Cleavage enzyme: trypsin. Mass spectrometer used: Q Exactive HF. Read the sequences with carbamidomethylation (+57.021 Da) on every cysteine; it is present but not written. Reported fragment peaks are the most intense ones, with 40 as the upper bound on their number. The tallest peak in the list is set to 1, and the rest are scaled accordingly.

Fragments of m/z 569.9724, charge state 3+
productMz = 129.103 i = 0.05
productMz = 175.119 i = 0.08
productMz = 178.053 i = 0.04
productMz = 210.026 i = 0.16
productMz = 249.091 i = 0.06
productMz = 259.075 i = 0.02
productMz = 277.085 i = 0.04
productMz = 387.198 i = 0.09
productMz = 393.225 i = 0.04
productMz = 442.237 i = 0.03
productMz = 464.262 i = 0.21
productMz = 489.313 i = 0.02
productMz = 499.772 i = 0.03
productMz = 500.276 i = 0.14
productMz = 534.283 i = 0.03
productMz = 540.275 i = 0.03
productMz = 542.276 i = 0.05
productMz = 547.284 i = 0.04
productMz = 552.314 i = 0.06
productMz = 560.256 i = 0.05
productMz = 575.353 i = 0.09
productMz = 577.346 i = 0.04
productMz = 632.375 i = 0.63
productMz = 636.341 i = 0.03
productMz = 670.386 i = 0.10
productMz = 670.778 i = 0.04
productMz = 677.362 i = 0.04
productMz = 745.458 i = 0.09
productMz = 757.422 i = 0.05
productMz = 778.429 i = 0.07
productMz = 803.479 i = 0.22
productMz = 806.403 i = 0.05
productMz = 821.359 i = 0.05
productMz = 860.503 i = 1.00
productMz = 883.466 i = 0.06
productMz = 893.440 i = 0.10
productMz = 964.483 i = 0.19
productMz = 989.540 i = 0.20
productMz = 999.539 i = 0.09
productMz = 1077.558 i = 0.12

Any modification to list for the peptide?
No modification to report.

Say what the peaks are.
| m/z | ion |
|---|---|
| 175.119 | y1 +R |
| 393.225 | y3 +AF |
| 464.262 | y4 +A |
| 577.346 | y5 +I |
| 778.429 | y7 +SN |
| 893.440 | y8 +D |
| 964.483 | y9 +A |
| 1077.558 | y10 +L |

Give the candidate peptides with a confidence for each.
LSSSQKLADSNIAAFR
Estimated confidence: 0.99
Close rivals: none found

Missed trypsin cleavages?
The enzyme failed to cut after K6, giving a count of 1.

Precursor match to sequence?
The expected m/z is 569.9723, making the error +0.1 ppm.